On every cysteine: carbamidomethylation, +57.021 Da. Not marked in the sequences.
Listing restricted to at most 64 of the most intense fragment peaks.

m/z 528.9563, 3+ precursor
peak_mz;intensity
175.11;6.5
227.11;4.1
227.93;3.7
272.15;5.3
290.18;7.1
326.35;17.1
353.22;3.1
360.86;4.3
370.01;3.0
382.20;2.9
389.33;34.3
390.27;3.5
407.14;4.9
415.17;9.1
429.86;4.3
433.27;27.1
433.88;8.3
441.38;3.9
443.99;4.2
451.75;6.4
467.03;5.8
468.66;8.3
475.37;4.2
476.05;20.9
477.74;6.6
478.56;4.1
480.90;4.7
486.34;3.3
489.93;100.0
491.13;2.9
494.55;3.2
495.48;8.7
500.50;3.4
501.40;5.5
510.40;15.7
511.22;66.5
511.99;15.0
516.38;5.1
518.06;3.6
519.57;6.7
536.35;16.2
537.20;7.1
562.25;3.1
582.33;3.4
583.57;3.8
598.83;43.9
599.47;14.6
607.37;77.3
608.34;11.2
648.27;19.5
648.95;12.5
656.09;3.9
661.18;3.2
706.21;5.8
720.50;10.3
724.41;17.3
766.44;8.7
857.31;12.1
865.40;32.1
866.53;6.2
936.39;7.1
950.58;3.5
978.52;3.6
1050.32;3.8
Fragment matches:
- 175.11: y1
- 290.18: y2
- 389.33: y3
- 536.35: y4
- 607.37: y5
- 720.50: y6
- 360.86: y6^2
- 441.38: b4
- 326.35: b6^2
- 766.44: b7
- 865.40: b8
- 433.27: b8^2
- 978.52: b9
- 489.93: b9^2
- 598.83: b11^2
- 648.27: b12^2
- 272.15: y2-18
- 510.40: a5
- 390.27: y3 iso1
- 537.20: y4 iso1
- 608.34: y5 iso1
- 866.53: b8 iso1
Possible identities:
#1 FHGVPLDVLAFVDR, 99%
Mods: none; Calculated monoisotopic mass: 1583.8460 Da; Explained intensity: 59%; Bond coverage: 9 of 13; Observed mass: 1583.847 Da

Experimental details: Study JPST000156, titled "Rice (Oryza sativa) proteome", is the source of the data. This sample is of Oryza sativa origin. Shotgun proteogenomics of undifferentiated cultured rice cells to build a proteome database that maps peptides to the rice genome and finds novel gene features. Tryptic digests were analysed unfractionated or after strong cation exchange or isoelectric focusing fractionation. Tryptic digests of cultured rice cell proteins, optionally fractionated by SCX or IEF; nanoLC-MS/MS on an LTQ Orbitrap hybrid ion trap-orbitrap. Conditions of this sample: material: undifferentiated cultured cells; extract: tryptic digest. Enzyme: trypsin. The mass spectrometer used for acquisition was LTQ Orbitrap. Fragment m/z values are accurate only to about 0.5.